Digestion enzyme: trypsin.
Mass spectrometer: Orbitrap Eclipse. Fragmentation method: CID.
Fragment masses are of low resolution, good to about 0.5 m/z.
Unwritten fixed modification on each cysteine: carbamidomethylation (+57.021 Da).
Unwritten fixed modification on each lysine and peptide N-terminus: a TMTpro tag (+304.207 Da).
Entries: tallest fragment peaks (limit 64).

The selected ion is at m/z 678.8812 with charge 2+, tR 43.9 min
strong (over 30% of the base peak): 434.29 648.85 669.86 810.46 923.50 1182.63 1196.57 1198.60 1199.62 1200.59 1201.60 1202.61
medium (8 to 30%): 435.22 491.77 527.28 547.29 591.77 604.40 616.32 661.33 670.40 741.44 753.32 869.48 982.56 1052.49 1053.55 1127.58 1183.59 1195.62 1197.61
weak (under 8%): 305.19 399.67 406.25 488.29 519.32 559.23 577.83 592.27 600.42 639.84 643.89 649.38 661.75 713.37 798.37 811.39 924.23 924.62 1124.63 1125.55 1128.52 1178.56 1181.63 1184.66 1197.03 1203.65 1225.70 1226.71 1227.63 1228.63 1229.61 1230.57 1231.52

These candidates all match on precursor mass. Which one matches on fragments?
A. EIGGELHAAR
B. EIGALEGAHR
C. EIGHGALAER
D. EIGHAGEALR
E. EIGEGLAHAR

C
Matched b and y ions per candidate: 9 for A, 8 for B, 20 for C, 14 for D and 8 for E.

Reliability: 99%
Fragment assignments:
* 488.29 = y4
* 559.23 = y5
* 616.32 = y6
* 753.32 = y7
* 810.46 = y8
* 923.50 = y9
* 434.29 = b1
* 547.29 = b2
* 604.40 = b3
* 741.44 = b4
* 798.37 = b5
* 869.48 = b6
* 982.56 = b7
* 491.77 = b7 2+
* 527.28 = b8 2+
* 1182.63 = b9
* 591.77 = b9 2+
* 406.25 = a1
* 519.32 = a2
* 713.37 = a4
* 669.86 = precursor-H2O 2+
* 435.22 = b1 isotope
* 811.39 = y8 isotope
* 1183.59 = b9 isotope